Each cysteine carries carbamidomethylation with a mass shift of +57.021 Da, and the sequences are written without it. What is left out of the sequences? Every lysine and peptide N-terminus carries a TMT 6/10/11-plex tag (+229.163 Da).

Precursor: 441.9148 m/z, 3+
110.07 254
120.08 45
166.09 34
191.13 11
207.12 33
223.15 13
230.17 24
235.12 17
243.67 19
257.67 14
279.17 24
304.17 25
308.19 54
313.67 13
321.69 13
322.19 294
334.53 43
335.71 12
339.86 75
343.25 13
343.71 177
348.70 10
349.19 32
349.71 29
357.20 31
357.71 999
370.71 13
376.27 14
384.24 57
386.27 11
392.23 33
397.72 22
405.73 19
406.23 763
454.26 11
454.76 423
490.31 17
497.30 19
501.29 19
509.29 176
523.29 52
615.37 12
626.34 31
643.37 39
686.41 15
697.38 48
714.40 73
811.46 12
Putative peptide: RQEAPPHIF
Match probability: 99%
PTMs: only the fixed ones
Molecular formula: C58[13C]4H95N16[15N]O15
Calculated monoisotopic mass: 1322.7298 Da
Explained intensity: 79%
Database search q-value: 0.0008
Order taken from the database: none
Annotation:
- 110.07: H immonium
- 120.08: F immonium
- 166.09: y1
- 207.12: PH-CO internal
- 230.17: cleaved tag
- 235.12: PH internal
- 257.67: b2^2
- 279.17: y2
- 313.67: b3-NH3^2
- 322.19: b3^2
- 348.70: b4-H2O^2
- 349.19: b4-NH3^2
- 357.71: b4^2
- 386.27: b1
- 397.72: b5-NH3^2
- 406.23: b5^2
- 454.76: b6^2
- 497.30: b2-NH3
- 523.29: b7^2
- 615.37: a3
- 626.34: b3-NH3
- 643.37: b3
- 686.41: a4
- 697.38: b4-NH3
- 714.40: b4
- 811.46: b5

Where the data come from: Digested with trypsin. MS/MS fragmentation: HCD.